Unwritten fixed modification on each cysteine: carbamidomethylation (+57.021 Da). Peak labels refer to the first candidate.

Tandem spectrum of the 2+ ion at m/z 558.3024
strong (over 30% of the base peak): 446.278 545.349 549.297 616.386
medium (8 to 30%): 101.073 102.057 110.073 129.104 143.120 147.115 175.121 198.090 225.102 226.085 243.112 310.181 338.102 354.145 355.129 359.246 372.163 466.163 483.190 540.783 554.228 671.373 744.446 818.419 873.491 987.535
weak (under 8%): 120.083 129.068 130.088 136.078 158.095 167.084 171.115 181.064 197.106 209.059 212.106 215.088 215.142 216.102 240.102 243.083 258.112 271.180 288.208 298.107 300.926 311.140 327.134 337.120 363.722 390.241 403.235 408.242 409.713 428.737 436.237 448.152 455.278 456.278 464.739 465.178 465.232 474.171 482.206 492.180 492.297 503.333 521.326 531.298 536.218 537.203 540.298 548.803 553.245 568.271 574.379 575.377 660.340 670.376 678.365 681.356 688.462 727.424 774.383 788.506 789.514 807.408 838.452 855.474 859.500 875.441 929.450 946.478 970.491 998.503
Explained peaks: a1 = 101.073, E immonium = 102.057, int AV-CO = 143.120, y1-NH3 = 158.095, int AV = 171.115, y1 = 175.121, b2-H2O = 225.102, b2-NH3 = 226.085, int EQ-H2O = 240.102, b2 = 243.112, int EQ = 258.112, y2-NH3 = 271.180, y2 = 288.208, b3-H2O = 354.145, b3-NH3 = 355.129, y3 = 359.246, y7-H2O²⁺ = 363.722, y8-NH3²⁺ = 428.737, y4 = 446.278, b4-H2O = 482.206, b4-NH3 = 483.190, y5 = 545.349, parent-H2O²⁺ = 549.297, b5-H2O = 553.245, b5-NH3 = 554.228, y6 = 616.386, y7-NH3 = 727.424, y7 = 744.446, y8-H2O = 855.474, y8 = 873.491, y9 = 987.535
Proposed peptides:
* QNEQAVSALR, probability 0.99
PTMs: none; Molecular formula: C45H78N16O17; Intensity explained: 62%; Bond coverage: 9 of 9; From protein: Chromosome partition protein Smc (smc, A0A7Z8CXQ5); Position in protein: 264-273; Species: Carnobacterium divergens; Neutral mass: 1114.590 Da; Order not shown by the fragments: none

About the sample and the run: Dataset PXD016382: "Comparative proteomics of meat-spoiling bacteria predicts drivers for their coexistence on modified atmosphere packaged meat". The sample: material: bacterial cells; medium: meat simulation medium; time: exponential growth phase. Protein cleavage by trypsin. Fragmentation by HCD; spectra measured on Q Exactive HF-X.